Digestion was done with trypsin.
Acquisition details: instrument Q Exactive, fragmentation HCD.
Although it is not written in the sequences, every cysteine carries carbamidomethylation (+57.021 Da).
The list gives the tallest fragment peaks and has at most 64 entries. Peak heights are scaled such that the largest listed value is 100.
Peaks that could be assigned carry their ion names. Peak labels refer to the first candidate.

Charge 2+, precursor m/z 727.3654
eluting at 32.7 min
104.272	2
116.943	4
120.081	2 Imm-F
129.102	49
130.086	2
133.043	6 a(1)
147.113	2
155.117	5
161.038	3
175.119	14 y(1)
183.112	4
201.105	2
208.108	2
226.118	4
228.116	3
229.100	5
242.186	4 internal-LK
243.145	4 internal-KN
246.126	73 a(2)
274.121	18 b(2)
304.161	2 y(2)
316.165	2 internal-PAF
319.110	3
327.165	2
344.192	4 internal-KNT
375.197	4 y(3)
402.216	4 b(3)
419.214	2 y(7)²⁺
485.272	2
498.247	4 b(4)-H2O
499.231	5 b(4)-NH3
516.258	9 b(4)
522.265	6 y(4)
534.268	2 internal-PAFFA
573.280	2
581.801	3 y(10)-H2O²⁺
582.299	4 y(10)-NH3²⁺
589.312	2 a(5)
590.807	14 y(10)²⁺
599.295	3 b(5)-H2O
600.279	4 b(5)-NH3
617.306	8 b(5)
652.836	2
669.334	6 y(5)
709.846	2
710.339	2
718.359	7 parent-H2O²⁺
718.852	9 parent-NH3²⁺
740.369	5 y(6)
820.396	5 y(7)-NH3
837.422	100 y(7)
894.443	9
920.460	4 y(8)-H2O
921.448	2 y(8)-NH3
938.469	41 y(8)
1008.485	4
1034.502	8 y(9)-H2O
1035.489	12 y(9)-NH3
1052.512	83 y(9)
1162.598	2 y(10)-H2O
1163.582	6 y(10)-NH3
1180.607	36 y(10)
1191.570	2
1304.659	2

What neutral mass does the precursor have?
Mass (neutral) 1452.716 Da, computed as (m/z − 1.00728) × 2.

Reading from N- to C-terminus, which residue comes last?
R, arginine.

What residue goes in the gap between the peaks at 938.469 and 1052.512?
The match is asparagine (N): gap 114.043, residue mass 114.043.

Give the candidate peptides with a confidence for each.
#1 CLKNTPAFFAER 0.99

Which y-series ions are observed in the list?
y1, y2, y3, y4, y5, y6, y7, y8, y9 and y10.

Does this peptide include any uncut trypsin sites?
No cut occurred after K3, so the count is 1.

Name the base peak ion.
Ion y(7) is the peak at m/z 837.422: the last 7 residues (PAFFAER), charge 1+.

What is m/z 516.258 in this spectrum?
m/z 516.258 corresponds to b(4), i.e. the first 4 residues (CLKN), charge 1+.